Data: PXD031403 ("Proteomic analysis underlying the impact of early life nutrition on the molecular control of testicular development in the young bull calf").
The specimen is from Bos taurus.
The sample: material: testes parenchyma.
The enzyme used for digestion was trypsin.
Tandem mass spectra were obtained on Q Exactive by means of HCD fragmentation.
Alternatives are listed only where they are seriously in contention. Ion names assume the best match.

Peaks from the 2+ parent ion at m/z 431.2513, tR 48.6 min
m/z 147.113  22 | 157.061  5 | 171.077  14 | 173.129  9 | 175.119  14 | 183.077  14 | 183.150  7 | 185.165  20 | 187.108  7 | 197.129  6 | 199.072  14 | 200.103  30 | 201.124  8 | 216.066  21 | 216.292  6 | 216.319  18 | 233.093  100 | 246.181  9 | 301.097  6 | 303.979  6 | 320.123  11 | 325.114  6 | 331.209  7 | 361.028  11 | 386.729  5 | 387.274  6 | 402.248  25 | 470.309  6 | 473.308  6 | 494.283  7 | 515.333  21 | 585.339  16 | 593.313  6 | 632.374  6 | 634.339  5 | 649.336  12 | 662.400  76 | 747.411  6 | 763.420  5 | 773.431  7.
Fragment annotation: 175.119: y(1), 331.209: y(3), 402.248: y(4), 515.333: y(5), 662.400: y(6), 200.103: b(2), 773.431: y(7)-17, 183.077: b(2)-17
Rank 1: AQFLAGVR
Match confidence: high
PTMs: none; Calculated monoisotopic mass: 860.4868 Da; Matched intensity: 33%; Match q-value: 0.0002; Protein match: Acetylcholinesterase (ACHE, P23795); Position in protein: 387-394; Species: Bos taurus; Precursor neutral mass: 860.488 Da